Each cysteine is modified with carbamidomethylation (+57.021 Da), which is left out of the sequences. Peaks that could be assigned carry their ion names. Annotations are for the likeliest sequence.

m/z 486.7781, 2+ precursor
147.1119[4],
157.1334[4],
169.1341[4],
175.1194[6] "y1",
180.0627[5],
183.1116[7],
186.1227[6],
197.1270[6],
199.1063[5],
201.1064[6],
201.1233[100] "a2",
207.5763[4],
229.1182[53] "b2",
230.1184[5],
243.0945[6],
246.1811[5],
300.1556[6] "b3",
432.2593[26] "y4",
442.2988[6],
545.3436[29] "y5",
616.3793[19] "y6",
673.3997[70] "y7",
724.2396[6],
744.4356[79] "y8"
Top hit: DLAGALSGLR [0.99]
PTMs: none
Precursor mass error: +1.7 ppm
Intensity explained: 83%
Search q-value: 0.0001
From protein: RDD domain-containing protein (B9G79_08855, A0A1Z3N897)
Residues: 197-206
Species: Bdellovibrio bacteriovorus
Order not shown by the fragments: D1-L2, S7-L9

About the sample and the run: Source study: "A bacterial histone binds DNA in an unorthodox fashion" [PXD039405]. Sample conditions: organism: Bdellovibrio bacteriovorus; material: cells; extract: whole cell extract; method: Q Exactive, HCD, 120 min gradient. Proteins were subjected to digestion with trypsin. Fragmentation = HCD.